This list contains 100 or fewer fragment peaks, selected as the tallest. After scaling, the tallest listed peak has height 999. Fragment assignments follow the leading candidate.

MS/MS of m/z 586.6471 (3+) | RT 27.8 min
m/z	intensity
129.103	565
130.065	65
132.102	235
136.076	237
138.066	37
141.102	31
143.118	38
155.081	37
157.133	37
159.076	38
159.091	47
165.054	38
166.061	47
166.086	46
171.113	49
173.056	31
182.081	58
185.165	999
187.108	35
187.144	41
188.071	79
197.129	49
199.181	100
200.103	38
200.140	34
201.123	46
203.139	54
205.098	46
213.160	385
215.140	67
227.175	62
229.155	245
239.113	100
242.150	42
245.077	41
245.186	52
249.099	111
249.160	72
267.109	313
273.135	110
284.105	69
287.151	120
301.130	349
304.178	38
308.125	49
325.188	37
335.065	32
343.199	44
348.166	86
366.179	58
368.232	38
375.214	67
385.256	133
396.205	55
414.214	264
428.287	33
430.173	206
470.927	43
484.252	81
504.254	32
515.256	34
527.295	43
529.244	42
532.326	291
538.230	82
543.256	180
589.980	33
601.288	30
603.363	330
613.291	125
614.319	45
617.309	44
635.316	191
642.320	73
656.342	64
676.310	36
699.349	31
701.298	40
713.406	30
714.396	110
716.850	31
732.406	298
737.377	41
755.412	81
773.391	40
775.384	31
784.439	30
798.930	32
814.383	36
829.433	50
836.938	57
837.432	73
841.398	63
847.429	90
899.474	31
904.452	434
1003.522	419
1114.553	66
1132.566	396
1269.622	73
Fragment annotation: y1 132.102, y2 229.155, y3 385.256, y4 532.326, y5 603.363, y6 732.406, y7 847.429, y8 904.452, y9 1003.522, y10 1132.566, y11 1269.622, y11++ 635.316, y12++ 716.850, y13++ 773.391, b2 213.160, b6 755.412, y3-NH3 368.232, y6-H2O 714.396, y10-H2O 1114.553, a2 185.165, int(GD) 173.056, int(LI-CO) 199.181, int(LI) 227.175, int(HE-CO) 239.113, int(DE) 245.077, int(HE-H2O) 249.099, int(HE) 267.109, int(YH-CO) 273.135, int(YH) 301.130, int(FR) 304.178, int(HEV-H2O) 348.166, int(HEV) 366.179, int(AFR) 375.214, int(IYH) 414.214, int(YHE) 430.173, int(EAFR) 504.254, int(LIYH) 527.295, int(YHEV) 529.244, int(IYHE) 543.256, immonium Y 136.076
Shortlist:
1) VLIYHEVGDEAFRPL: 99%
Modified residues: none
Molecular formula: C82H124N20O23
Theoretical neutral mass: 1756.9148 Da
Precursor error: +2.6 ppm
Backbone bonds with an ion: 13 of 14
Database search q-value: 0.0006
Protein: Plastocyanin-like domain-containing protein (NITMOv2_3660, A0A0K2GHG0)
Position in protein: 339-353
Neutral mass: 1756.919 Da

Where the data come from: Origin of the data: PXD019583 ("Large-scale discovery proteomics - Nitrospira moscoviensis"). Source species: Nitrospira moscoviensis. The sample: strain: M-1; genome: NZ_CP011801.1; material: cells; medium: NOB mineral salts medium with nitrite; setting: membrane bioreactor, steady state; extract: membrane protein fraction (DDM solubilised). Protein cleavage by chymotrypsin. Instrument used: Q Exactive.